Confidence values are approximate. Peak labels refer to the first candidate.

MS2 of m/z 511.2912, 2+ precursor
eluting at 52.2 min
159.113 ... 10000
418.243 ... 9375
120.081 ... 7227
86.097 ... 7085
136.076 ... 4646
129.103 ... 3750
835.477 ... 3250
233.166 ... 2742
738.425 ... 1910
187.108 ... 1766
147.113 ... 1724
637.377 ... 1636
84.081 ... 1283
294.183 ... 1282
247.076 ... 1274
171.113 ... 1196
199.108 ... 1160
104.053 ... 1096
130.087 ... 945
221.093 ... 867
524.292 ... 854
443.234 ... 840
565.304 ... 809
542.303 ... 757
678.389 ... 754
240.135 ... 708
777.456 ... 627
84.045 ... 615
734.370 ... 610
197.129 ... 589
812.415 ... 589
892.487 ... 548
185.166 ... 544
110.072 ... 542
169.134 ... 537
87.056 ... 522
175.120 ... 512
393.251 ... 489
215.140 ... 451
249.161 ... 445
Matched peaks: 147.113 (y1), 294.183 (y2), 393.251 (y3), 524.292 (y4), 637.377 (y5), 738.425 (y6), 835.477 (y7), 418.243 (y7^2), 187.108 (b2), 129.103 (y1-H2O), 130.087 (y1-NH3), 159.113 (a2), 169.134 (internal VP-CO), 171.113 (internal PT-CO), 197.129 (internal VP), 199.108 (internal PT), 215.140 (internal TL), 443.234 (internal PTLM), 542.303 (internal PTLMV), 84.081 (immonium K-NH3), 86.097 (immonium L/I), 104.053 (immonium M), 120.081 (immonium F)
Sequence: SVPTLMVFK
Confidence: secure
Alternative assignments: none
Mods: none
Formula: C48H80N10O12S
Calculated mass: 1020.5678 Da
Error: +0.1 ppm
Matched intensity: 77%
Bond coverage: 7 of 8
Neutral mass: 1020.568 Da

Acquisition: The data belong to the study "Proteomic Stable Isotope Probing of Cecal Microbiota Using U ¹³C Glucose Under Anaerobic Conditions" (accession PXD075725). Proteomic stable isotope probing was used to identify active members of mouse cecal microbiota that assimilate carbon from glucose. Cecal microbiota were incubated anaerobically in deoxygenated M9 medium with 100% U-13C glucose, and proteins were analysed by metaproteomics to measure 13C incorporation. The sample: organism: mouse cecal microbiota; treatment: 100% U-13C glucose labelling; medium: deoxygenated M9 medium with 0.3 g/L sodium thioglycolate; setting: anaerobic incubation. The digestion used trypsin. Fragmentation by HCD; spectra measured on Orbitrap Fusion Lumos.